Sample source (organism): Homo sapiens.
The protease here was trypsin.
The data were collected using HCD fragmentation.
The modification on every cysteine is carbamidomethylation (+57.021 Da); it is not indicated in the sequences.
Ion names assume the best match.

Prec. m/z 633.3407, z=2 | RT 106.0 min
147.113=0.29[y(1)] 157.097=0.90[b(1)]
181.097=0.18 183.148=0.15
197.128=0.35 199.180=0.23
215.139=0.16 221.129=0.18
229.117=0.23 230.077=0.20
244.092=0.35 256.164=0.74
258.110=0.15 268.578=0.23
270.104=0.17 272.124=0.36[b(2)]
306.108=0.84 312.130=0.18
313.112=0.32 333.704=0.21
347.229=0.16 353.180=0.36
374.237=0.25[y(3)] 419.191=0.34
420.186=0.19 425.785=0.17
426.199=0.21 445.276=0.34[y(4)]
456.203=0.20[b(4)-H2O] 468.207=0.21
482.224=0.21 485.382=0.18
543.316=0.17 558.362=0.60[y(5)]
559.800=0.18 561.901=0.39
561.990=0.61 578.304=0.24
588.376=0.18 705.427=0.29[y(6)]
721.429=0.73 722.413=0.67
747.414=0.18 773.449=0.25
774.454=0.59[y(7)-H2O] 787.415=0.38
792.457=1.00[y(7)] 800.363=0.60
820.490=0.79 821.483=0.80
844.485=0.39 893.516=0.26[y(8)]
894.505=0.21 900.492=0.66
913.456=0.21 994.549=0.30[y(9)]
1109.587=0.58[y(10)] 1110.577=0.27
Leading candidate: [+43.0058]-IDTTSFLANLK
Certainty: very high
Mods: carbamylation on the N-terminus; Error: +0.4 ppm; Bonds covered: 9 of 10; Source protein: Outer kinetochore KNL1 complex subunit KNL1 (KNL1, Q8NG31); Taxon: Homo sapiens; Neutral mass: 1264.667 Da